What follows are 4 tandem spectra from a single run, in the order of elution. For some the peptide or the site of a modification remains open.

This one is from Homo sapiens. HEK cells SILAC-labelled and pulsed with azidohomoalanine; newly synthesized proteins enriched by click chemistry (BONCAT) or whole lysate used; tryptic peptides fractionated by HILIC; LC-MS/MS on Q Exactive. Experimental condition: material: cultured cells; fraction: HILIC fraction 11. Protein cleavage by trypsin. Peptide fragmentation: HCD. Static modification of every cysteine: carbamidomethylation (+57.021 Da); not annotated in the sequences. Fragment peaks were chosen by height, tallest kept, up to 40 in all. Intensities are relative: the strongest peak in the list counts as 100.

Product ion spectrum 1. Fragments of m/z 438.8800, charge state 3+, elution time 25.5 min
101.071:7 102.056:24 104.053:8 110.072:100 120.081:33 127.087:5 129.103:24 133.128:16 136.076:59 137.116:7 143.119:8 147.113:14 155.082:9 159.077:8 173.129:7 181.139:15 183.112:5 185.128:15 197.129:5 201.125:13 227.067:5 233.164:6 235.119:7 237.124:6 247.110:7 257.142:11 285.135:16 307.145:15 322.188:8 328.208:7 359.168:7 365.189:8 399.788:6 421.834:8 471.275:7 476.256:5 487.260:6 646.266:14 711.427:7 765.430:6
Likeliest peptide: HFIATVSHDCK
ID confidence: 90%
Fragment annotation: 147.113 (y1); 307.145 (y2); 646.266 (y5); 285.135 (b2); 129.103 (y1-H2O); 257.142 (a2); 110.072 (imm H); 120.081 (imm F)

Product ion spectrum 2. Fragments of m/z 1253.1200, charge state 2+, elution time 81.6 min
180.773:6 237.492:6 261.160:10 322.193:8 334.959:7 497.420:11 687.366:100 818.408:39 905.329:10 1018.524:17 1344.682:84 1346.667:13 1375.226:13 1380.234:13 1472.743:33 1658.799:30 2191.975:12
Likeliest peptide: FIIGESQAGEQPTQTVMPGQVMR selected as M+1
ID confidence: 85%
Fragment annotation: 687.366 (y6); 818.408 (y7); 1018.524 (y9); 1344.682 (y12); 1472.743 (y13); 1658.799 (y15); 261.160 (b2)

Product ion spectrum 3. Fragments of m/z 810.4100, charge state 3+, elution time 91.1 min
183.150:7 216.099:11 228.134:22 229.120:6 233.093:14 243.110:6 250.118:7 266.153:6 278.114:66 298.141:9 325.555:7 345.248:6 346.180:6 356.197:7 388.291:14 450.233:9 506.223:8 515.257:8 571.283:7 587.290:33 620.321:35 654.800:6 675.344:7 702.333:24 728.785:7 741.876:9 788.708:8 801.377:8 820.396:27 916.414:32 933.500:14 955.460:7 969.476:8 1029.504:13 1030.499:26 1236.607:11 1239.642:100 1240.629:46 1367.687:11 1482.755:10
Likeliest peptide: YNLDLTNLNQPLLDVDHTSSR selected as M+1
ID confidence: 50%
Runners-up: YNLDLTNLN[Deamidated]QPLLDVDHTSSR, 25%; YNLDLTN[Deamidated]LNQPLLDVDHTSSR, 10%
Fragment annotation (best match): 450.233 (y4); 587.290 (y5); 801.377 (y7); 916.414 (y8); 1029.504 (y9); 515.257 (y9++); 1239.642 (y11); 620.321 (y11++); 1367.687 (y12); 278.114 (b2); 506.223 (b4); 675.344 (y12-H2O++); 702.333 (b6-H2O); 250.118 (a2); 216.099 (TN internal); 228.134 (NL internal); 229.120 (LD internal); 243.110 (NQ internal); 356.197 (LNQ internal); 1030.499 (y9 13C)

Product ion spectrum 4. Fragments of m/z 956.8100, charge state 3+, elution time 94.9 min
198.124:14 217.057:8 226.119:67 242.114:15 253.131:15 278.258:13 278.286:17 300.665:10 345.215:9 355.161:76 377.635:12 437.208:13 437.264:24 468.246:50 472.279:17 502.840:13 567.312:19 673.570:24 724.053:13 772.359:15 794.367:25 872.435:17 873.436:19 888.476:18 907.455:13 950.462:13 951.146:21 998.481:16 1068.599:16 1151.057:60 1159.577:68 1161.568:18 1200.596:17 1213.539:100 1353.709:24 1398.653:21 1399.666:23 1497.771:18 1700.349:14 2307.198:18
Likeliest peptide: PQELVGTFIQQEVGKPEDEASGSFFK selected as M+1
ID confidence: 90%
Fragment annotation: 1213.539 (y11); 1398.653 (y13); 998.481 (y18++); 1151.057 (y21++); 1200.596 (y22++); 226.119 (b2); 355.161 (b3); 468.246 (b4); 567.312 (b5); 1161.568 (b22-H2O++); 198.124 (a2); 950.462 (precursor-H2O+++); 1399.666 (y13 13C)